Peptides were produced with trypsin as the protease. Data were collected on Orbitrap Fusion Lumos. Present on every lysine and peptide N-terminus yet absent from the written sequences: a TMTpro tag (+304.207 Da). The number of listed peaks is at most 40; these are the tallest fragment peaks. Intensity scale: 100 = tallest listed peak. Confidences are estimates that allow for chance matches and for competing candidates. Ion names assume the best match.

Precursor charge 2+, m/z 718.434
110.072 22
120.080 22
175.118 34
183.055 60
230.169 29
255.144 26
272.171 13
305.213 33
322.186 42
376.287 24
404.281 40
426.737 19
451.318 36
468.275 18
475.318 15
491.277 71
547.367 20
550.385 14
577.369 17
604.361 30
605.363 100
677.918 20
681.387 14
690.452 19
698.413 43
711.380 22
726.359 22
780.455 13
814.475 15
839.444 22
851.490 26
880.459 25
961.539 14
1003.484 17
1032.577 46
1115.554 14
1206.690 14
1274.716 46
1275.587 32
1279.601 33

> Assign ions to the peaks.
mz,ion
120.080,F immonium
175.118,y1+
255.144,y2-NH3+
272.171,y2+
305.213,whole tag
376.287,a1+
404.281,b1+
475.318,b2+
780.455,b5+
814.475,y8+
851.490,b6+
961.539,y9+
1032.577,y10+

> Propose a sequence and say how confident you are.
- VAFSAALSLPR	99%

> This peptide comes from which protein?
EMILIN-1 (Emilin1, Q99K41), residues 872 to 882.

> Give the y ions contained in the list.
y1, y2, y8, y9 and y10.